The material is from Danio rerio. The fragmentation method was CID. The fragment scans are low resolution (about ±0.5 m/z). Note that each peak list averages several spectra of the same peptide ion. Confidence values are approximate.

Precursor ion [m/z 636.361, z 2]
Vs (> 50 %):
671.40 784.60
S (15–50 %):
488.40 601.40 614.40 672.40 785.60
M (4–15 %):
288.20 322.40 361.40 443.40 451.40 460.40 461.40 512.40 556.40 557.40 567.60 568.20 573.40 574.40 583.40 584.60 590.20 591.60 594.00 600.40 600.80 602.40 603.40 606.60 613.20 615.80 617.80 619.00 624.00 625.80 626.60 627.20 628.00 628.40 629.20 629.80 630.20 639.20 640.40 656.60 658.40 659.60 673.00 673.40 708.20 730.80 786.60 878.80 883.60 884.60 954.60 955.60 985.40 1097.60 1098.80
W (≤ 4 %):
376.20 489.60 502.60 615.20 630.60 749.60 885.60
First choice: FGIAVLGYYIR - 0.99
Chemical formula: C63H94N14O14
Interpreted peaks: 671.40 [y5+], 784.60 [y6+], 601.40 [b6+], 672.40 [y5+ 13C], 488.40 [b5+], 785.60 [y6+ 13C], 614.40 [y4+], 602.40 [b6+ 13C], 883.60 [y7+], 573.40 [a6+], 954.60 [y8+], 583.40 [b6-H2O+], 451.40 [y3+], 460.40 [a5+], 288.20 [y2+], 1097.60 [b10+], 658.40 [b7+], 955.60 [y8+ 13C]